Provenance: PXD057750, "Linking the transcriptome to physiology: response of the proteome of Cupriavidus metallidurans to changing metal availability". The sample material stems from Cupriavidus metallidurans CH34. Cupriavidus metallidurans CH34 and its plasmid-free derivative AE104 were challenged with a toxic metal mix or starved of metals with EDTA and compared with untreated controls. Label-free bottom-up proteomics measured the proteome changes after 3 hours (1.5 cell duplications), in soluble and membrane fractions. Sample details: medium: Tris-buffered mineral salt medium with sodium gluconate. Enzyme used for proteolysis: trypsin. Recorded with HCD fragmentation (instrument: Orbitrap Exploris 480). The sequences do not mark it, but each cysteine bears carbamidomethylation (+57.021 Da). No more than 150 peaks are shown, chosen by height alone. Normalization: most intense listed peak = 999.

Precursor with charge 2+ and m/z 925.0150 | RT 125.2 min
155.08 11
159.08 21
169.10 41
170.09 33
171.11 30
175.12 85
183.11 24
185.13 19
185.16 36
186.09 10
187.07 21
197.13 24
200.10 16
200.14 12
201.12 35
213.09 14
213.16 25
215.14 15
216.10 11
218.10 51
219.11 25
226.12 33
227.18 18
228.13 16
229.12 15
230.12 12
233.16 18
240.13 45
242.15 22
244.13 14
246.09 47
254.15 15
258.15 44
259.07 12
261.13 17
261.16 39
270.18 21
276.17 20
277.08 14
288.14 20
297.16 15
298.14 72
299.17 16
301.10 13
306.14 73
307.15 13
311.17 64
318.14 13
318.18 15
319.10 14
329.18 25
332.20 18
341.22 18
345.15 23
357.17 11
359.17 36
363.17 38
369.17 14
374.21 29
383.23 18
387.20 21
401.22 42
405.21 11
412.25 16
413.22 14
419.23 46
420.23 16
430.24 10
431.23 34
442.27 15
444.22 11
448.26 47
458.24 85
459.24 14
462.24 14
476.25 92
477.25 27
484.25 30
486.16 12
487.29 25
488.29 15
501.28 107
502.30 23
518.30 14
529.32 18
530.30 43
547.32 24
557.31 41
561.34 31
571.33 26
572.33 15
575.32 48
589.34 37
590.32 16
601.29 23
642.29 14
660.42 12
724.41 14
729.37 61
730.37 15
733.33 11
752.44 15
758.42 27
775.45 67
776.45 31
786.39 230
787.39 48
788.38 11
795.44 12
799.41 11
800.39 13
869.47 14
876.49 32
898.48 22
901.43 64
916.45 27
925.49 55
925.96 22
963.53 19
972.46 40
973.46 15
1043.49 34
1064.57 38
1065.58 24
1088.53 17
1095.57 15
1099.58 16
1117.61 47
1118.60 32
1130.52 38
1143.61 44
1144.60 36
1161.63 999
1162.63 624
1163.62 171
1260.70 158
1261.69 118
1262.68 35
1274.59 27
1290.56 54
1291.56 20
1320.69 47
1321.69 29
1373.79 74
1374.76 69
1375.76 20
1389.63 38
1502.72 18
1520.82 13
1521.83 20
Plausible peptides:
1) GISAFLVPTSTPGYIVAR | firm
Modified residues: none
Explained intensity: 56%
Organism: Cupriavidus metallidurans
Measured neutral mass: 1848.015 Da
Residues the ladder does not order: G1-I2, P12-A17
Fragment matches: y1 (175.12), y7 (775.45), y8 (876.49), y9 (963.53), y10 (1064.57), y11 (1161.63), y12 (1260.70), y13 (1373.79), b2 (171.11), b3 (258.15), b4 (329.18), b5 (476.25), b6 (589.34), y7-17 (758.42), y11-18 (1143.61), b3-18 (240.13), b4-18 (311.17), b5-18 (458.24), b6-18 (571.33), a5 (448.26), a6 (561.34), internal PG (155.08), internal SA (159.08), internal IS-18 (183.11), internal LV-28 (185.16), internal VP (197.13), internal IS (201.12), internal LV (213.16), internal AF (219.11), internal FL-28 (233.16), internal FL (261.16), internal SAF-18 (288.14), internal SAF (306.14), internal AFL (332.20), internal ISAF (419.23), internal PGYIV (530.30), internal SAF M+1 (307.15), internal ISAF M+1 (420.23), b5-18 M+1 (459.24), b5 M+1 (477.25), y7 M+1 (776.45), y10 M+1 (1065.58), y11-18 M+1 (1144.60), y11 M+1 (1162.63), y11 M+2 (1163.62), y12 M+1 (1261.69)